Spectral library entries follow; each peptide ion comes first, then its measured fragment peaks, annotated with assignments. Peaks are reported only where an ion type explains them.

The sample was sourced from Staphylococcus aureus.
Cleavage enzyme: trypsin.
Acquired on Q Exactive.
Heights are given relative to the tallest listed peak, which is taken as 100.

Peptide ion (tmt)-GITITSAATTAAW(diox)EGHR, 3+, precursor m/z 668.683
110.072 = 18 (H immonium), 145.097 = 9 (internal AT-CO), 159.076 = 9 (internal SA), 173.092 = 10 (internal AT), 175.119 = 41 (y1)
230.170 = 15 (tag ion), 369.199 = 36 (y3), 400.275 = 19 (b2), 483.312 = 20 (b3-H2O), 498.241 = 16 (y4)
501.323 = 92 (b3), 586.412 = 13 (a4), 596.396 = 22 (b4-H2O), 614.407 = 80 (b4), 697.444 = 52 (b5-H2O)
699.284 = 41 (y5-NH3), 715.454 = 53 (b5), 716.310 = 22 (y5), 784.475 = 100 (b6-H2O), 787.347 = 73 (y6)
802.486 = 47 (b6), 845.528 = 7 (a7), 855.513 = 44 (b7-H2O), 858.384 = 82 (y7), 873.523 = 40 (b7)
944.560 = 26 (b8), 959.432 = 67 (y8), 1027.597 = 8 (b9-H2O), 1060.479 = 49 (y9), 1113.506 = 7 (y10-H2O)
1131.517 = 25 (y10), 1289.586 = 7 (y12)
How sure: 0.90

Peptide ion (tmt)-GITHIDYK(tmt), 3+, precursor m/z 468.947
110.071 = 100 (H immonium), 136.076 = 3 (Y immonium), 201.123 = 2 (internal ID-CO), 211.119 = 2 (internal TH-CO), 223.155 = 3 (internal HI-CO)
229.118 = 1 (internal ID), 230.170 = 16 (tag ion), 239.114 = 2 (internal TH), 251.150 = 1 (internal HI), 372.280 = 10 (a2)
376.275 = 19 (y1), 400.275 = 22 (b2), 473.328 = 8 (a3), 483.312 = 19 (b3-H2O), 501.323 = 67 (b3)
539.338 = 46 (y2), 610.386 = 32 (a4), 620.371 = 8 (b4-H2O), 636.355 = 2 (y3-H2O), 638.381 = 36 (b4)
654.365 = 49 (y3), 767.448 = 15 (y4), 866.492 = 11 (b6), 904.509 = 2 (y5)
How sure: 0.99

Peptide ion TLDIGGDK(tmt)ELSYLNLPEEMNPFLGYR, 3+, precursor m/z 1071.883
136.076 = 15 (Y immonium), 175.119 = 12 (y1), 187.144 = 36 (a2), 199.108 = 8 (internal PE-CO), 215.139 = 18 (b2)
223.108 = 6 (internal SY-CO), 227.102 = 14 (internal PE), 228.134 = 12 (internal LN), 230.170 = 19 (tag ion), 251.102 = 7 (internal SY)
330.165 = 41 (b3), 356.145 = 15 (internal PEE), 395.203 = 16 (y3), 508.287 = 6 (y4), 601.228 = 7 (internal PEEMN)
997.490 = 17 (y8), 1029.577 = 9 (b8), 1126.526 = 14 (y9), 1158.619 = 10 (b9), 1255.576 = 10 (y10)
1271.704 = 6 (b10), 1352.628 = 100 (y11), 1358.734 = 7 (b11), 1465.714 = 7 (y12), 1579.757 = 9 (y13)
1731.895 = 16 (b14-NH3)
How sure: 0.99

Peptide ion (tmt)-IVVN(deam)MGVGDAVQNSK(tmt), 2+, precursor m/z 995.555
230.170 = 100 (tag ion), 315.259 = 34 (a1), 343.254 = 70 (b1), 376.275 = 23 (y1), 414.328 = 9 (a2)
442.322 = 75 (b2), 463.307 = 20 (y2), 513.397 = 7 (a3), 541.391 = 43 (b3), 577.350 = 26 (y3)
656.417 = 87 (b4), 688.381 = 6 (y4-NH3), 705.409 = 28 (y4), 787.458 = 11 (b5), 804.475 = 9 (y5)
844.477 = 8 (b6), 875.513 = 30 (y6), 943.548 = 7 (b7), 1047.560 = 15 (y8), 1115.597 = 10 (b9)
1186.633 = 6 (b10), 1203.654 = 13 (y10), 1317.677 = 6 (y11-NH3), 1334.692 = 27 (y11), 1432.700 = 5 (y12-NH3)
1449.718 = 17 (y12), 1548.779 = 5 (y13), 1647.861 = 4 (y14)
How sure: 0.99